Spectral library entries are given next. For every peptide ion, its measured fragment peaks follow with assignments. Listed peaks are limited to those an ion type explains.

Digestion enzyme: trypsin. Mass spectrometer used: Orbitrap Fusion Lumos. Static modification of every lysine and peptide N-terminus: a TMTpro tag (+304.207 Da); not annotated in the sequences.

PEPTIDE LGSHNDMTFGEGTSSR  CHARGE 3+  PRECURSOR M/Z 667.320
464.743	1000 = b6(2+)
562.350	573 = b3
571.780	384 = b8-H2O(2+)
456.232	350 = b6-NH3(2+)
840.383	299 = y8
1072.469	274 = y10
941.435	264 = y9
407.231	250 = b5(2+)
305.215	231 = tag ion
693.315	186 = y7
475.317	183 = b2
507.252	180 = y5
580.785	149 = b8(2+)
Estimated probability: 0.99

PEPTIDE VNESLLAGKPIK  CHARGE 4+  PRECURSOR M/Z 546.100
451.319	1000 = y1
661.454	781 = y3
734.397	748 = b4
611.411	532 = y6(2+)
716.387	518 = b4-H2O
305.214	425 = tag ion
575.894	421 = y5(2+)
564.402	382 = y2
847.483	379 = b5
647.371	372 = b3
561.369	340 = internal-AGK
404.283	302 = b1
490.330	278 = a2
518.323	211 = b2
667.956	191 = y7(2+)
829.470	114 = b5-H2O
331.233	97 = y3(2+)
Estimated probability: 0.99

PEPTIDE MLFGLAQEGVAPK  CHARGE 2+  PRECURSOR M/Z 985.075
548.372	1000 = y2
436.254	340 = b1
619.410	337 = y3
866.510	223 = b5
753.427	196 = b4
1422.780	180 = b11 isotope
696.407	154 = b3
451.320	152 = y1
775.496	144 = y5
937.552	131 = b6
1252.675	129 = b9 isotope
1194.650	127 = b8
1065.607	113 = b7
1421.786	111 = b11
1251.673	96 = b9
305.214	92 = tag ion
838.515	92 = a5
904.543	82 = y6
1350.741	82 = b10
408.260	76 = a1
1103.637	59 = y8
1032.600	57 = y7
521.345	52 = a2
668.414	43 = a3
1404.752	33 = b11-NH3
1420.811	31 = y11
Estimated probability: 0.99

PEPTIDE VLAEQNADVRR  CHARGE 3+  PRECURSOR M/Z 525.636
588.403	1000 = b3
215.647	952 = y3(2+)
404.283	938 = b1
517.367	892 = b2
175.119	865 = y1
429.730	621 = y7(2+)
717.446	584 = b4
1154.592	529 = y10-NH3
430.288	524 = y3
1041.509	429 = y9-NH3
519.959	398 = precursor-NH3(3+)
713.367	395 = y6-NH3
413.260	352 = y3-NH3
586.312	309 = y10(2+)
528.288	307 = y4-NH3
970.473	240 = y8-NH3
1058.535	231 = y9
376.288	224 = a1
599.323	212 = y5-NH3
841.425	205 = y7-NH3
529.769	205 = y9(2+)
1171.620	183 = y10
421.217	176 = y7-NH3(2+)
616.350	143 = y5
858.451	139 = y7
987.501	136 = y8
1145.609	127 = b8
420.725	109 = y7-H2O(2+)
845.504	108 = b5
689.454	108 = a4
305.214	94 = tag ion
1153.600	92 = y10-H2O
314.192	88 = y2-NH3
365.701	78 = y6(2+)
840.448	62 = y7-H2O
Estimated probability: 0.99

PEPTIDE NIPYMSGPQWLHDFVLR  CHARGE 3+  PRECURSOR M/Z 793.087
532.341	1000 = b2
786.424	458 = y6
419.257	456 = b1
899.508	333 = y7
534.339	311 = y4
1085.587	290 = y8
649.365	223 = y5
504.346	180 = a2
1067.546	148 = b7
393.716	132 = y6(2+)
1454.754	131 = y12
1310.698	124 = y10
226.118	122 = internal-PQ
923.497	115 = b5
1010.531	97 = b6
1367.719	93 = y11
175.119	93 = y1
1846.901	81 = y15 isotope
159.091	80 = W immonium
655.851	78 = y10(2+)
233.127	70 = internal-PY-CO
598.812	69 = y9-NH3(2+)
261.123	66 = internal-PY
283.139	66 = internal-GPQ
1293.666	60 = y10-NH3
1213.649	58 = y9
727.876	57 = y12(2+)
684.364	55 = y11(2+)
1845.908	54 = y15
1196.621	52 = y9-NH3
1292.658	50 = b9
288.203	49 = y2
387.271	48 = y3
499.230	45 = internal-HDFV
1585.795	44 = y13
922.958	37 = b13(2+) isotope
1049.541	37 = b7-H2O
769.398	34 = y6-NH3
1437.730	33 = y12-NH3
895.497	31 = a5
1828.887	31 = y15-NH3
400.160	28 = internal-HDF
391.260	28 = a1
992.514	26 = b6-H2O
253.093	25 = internal-HD
450.256	24 = y7(2+)
366.177	23 = internal-LHD
412.198	23 = internal-PQW
922.463	21 = b13(2+)
271.177	18 = y2-NH3
305.215	18 = tag ion
Estimated probability: 0.99